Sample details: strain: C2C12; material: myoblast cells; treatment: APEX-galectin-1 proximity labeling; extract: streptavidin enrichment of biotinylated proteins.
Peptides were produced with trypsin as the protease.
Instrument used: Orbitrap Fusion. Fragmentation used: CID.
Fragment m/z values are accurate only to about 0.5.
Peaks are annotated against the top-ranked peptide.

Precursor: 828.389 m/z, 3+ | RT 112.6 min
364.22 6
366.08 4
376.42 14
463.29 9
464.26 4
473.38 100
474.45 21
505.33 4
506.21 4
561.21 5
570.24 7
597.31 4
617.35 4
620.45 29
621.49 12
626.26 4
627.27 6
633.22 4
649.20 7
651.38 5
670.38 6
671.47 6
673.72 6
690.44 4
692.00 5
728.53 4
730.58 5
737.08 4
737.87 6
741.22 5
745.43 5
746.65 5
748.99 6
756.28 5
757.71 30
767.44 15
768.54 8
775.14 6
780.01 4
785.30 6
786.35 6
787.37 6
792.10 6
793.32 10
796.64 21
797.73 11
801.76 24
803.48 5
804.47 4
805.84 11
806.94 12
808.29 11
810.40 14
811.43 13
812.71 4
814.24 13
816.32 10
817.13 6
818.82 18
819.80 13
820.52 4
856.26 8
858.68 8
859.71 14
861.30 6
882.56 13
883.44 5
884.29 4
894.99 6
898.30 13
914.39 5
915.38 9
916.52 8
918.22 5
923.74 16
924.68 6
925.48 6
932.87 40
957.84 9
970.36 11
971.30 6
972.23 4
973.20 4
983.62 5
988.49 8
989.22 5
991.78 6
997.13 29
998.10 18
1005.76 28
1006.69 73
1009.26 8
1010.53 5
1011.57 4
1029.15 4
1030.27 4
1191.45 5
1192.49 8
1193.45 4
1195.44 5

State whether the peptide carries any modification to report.
Yes. The peptide carries the following: a TMT 6/10/11-plex tag on K19.

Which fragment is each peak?
y1 376.42, y2 473.38, y3 620.45, y4 767.44, y5 882.56, y6 1010.53, y10^2 757.71, b8 856.26, b9 970.36, b14^2 801.76, b16^2 932.87, b17-18^2 997.13, y2 13C 474.45, y3 13C 621.49, y4 13C 768.54, y5 13C 883.44, b9 13C 971.30

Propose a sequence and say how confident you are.
1) GSHQMSLDNPDYQQDFFPK[+229.1629] | 99%

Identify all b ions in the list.
b8, b9, b14 and b16.

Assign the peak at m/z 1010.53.
The peak at m/z 1010.53 is y6: the last 6 residues (QDFFPK), charge 1+.

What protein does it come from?
Epidermal growth factor receptor (Egfr, Q01279), residues 1161 to 1179.

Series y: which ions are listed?
y1, y2, y3, y4, y5, y6 and y10.